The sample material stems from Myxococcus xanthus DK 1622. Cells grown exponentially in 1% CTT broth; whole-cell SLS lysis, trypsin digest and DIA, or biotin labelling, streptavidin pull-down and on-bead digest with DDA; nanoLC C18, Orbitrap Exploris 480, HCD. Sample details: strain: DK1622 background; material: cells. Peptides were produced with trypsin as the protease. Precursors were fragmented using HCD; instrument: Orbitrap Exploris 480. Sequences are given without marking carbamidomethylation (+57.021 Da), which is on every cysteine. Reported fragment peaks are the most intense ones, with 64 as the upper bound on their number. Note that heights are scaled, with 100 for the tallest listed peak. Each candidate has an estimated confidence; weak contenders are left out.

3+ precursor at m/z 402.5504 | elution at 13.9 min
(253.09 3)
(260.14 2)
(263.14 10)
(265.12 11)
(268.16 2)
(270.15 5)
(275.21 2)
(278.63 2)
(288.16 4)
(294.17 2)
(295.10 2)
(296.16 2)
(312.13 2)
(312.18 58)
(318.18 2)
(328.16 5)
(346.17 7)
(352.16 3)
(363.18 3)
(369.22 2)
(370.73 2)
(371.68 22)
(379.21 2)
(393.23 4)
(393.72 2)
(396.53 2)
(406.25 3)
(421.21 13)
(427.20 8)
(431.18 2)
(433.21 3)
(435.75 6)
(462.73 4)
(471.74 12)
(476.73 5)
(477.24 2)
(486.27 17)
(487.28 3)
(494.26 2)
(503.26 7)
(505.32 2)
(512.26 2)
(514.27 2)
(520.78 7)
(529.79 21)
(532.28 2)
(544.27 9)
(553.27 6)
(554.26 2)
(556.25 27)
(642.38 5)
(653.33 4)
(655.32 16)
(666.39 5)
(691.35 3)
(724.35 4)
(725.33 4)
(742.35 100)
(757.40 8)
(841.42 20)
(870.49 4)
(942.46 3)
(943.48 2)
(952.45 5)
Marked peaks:
* 275.21 = y(2)
* 406.25 = y(3)
* 505.32 = y(4)
* 642.38 = y(5)
* 757.40 = y(6)
* 379.21 = y(6)^2
* 870.49 = y(7)
* 435.75 = y(7)^2
* 486.27 = y(8)^2
* 529.79 = y(9)^2
* 520.78 = y(9)-H2O^2
Ranked matches:
1) FSTIDHVMKK: 0.99
Modified residues: none
Chemical formula: C54H88N14O15S
Calculated monoisotopic mass: 1204.6274 Da
Backbone bonds with an ion: 8 of 9
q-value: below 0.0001
Protein: FKBP-type peptidyl-prolyl isomerase, trigger factor family (MXAN_1178, Q1DD35)
Position in protein: 393-402